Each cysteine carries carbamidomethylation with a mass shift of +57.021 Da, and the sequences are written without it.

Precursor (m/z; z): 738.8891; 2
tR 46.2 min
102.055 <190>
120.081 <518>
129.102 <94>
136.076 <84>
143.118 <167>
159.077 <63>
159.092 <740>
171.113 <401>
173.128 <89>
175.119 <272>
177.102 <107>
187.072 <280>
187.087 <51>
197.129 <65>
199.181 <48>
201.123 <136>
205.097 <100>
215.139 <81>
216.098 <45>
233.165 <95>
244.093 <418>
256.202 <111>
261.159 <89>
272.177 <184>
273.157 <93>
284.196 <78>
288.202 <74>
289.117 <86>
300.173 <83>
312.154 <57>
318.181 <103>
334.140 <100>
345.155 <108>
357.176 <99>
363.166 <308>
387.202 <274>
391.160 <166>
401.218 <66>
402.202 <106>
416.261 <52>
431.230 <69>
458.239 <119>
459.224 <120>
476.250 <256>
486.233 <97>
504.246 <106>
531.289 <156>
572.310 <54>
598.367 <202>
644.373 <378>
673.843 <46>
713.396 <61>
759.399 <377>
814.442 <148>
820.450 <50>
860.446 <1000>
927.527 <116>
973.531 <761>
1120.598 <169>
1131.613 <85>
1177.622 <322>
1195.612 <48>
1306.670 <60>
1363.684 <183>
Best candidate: IGEGFLTDLS(+27.99)QLR
Match probability: 90%
Modified residues: formylation on S10 | Calculated mass: 1475.7620 Da | Matched intensity: 65% | Backbone bonds with an ion: 12 of 12 | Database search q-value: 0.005 | Measured neutral mass: 1475.764 Da | Order not fixed by the main ion series: none
Peak assignments:
175.119: y1
288.202: y2
416.261: y3
531.289: y4
644.373: y5
759.399: y6
860.446: y7
973.531: y8
1120.598: y9
1177.622: y10
1306.670: y11
1363.684: y12
171.113: b2
357.176: b4
504.246: b5
486.233: b5-H2O
143.118: a2
476.250: a5
159.077: int(GE-CO)
177.102: int(GF-CO)
187.072: int(GE)
197.129: int(LT-H2O)
205.097: int(GF)
215.139: int(LT)
216.098: int(S(+27.99)Q-CO)
233.165: int(FL-CO)
244.093: int(S(+27.99)Q)
261.159: int(FL)
318.181: int(GFL)
334.140: int(EGF)
391.160: int(GEGF)
102.055: imm E
120.081: imm F

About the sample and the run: Material from Sus scrofa domesticus was analysed. Conditions of this sample: material: decellularized heart extracellular matrix hydrogel. The protein sample was treated with trypsin for digestion. Fragmentation by HCD; spectra measured on Q Exactive HF.